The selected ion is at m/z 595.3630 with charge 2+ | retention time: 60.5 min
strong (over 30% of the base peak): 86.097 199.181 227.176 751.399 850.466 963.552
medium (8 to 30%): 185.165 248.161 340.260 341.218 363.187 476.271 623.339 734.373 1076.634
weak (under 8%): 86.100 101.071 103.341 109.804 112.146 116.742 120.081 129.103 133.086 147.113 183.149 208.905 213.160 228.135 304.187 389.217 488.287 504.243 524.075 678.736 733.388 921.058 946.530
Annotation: {"147.11": "y1 +K", "248.16": "y2 +T", "363.19": "y3 +D", "476.27": "y4 +L", "623.34": "y5 +F", "751.40": "y6 +Q", "850.47": "y7 +V", "963.55": "y8 +L", "1076.63": "y9 +L", "227.18": "b2 +LL", "340.26": "b3 +L", "129.10": "y1-H2O", "733.39": "y6-H2O", "734.37": "y6-NH3", "946.53": "y8-NH3", "199.18": "a2", "185.17": "LV-CO internal", "213.16": "LV internal", "228.14": "VQ internal", "341.22": "LVQ internal", "389.22": "QFL internal", "488.29": "LVQF internal", "504.24": "QFLD internal", "86.10": "immonium L/I", "101.07": "immonium Q", "120.08": "immonium F"}
Matches:
1. LLLVQFLDTK (99%)
Theoretical neutral mass: 1188.7118 Da; Mass error: -0.3 ppm; From protein: Carboxysome shell vertex protein CcmL (ccmL, P72759); Location: 24-33; Observed mass: 1188.711 Da; Order not shown by the fragments: none

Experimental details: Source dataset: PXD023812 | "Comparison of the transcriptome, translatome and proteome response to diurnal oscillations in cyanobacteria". Sample from Synechocystis sp. PCC 6803 substr. GT-I. Experimental condition: strain: PCC 6803 substrain GT-I; material: cells; medium: BG-11; setting: turbidostat photobioreactor, artificial day-night light regime, 7% CO2. The digest was prepared with trypsin. MS instrument: Q Exactive HF | fragmentation: HCD.